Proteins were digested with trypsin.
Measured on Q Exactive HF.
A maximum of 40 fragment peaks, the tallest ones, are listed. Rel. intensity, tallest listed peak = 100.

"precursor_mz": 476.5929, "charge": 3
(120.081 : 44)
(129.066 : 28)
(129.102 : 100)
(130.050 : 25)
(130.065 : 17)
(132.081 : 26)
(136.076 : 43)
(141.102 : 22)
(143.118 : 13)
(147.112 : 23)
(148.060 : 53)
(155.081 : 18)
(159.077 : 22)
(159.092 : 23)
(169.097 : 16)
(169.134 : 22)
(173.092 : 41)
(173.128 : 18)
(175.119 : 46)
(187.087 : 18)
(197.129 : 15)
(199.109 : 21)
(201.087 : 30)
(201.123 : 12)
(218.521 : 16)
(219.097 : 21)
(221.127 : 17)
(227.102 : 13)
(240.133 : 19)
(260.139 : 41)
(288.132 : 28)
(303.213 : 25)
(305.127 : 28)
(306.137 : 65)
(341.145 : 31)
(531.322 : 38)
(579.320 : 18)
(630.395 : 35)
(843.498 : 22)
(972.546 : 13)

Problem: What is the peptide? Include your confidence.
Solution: TWAPENVVVEKR
ID confidence: very strong
Competing matches: none

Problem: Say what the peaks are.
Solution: 159.092 (Imm-W); 175.119 (y1); 260.139 (a2); 288.132 (b2); 303.213 (y2); 341.145 (int(PEN)); 531.322 (y4); 630.395 (y5); 843.498 (y7); 972.546 (y8)

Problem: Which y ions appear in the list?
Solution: y1, y2, y4, y5, y7 and y8.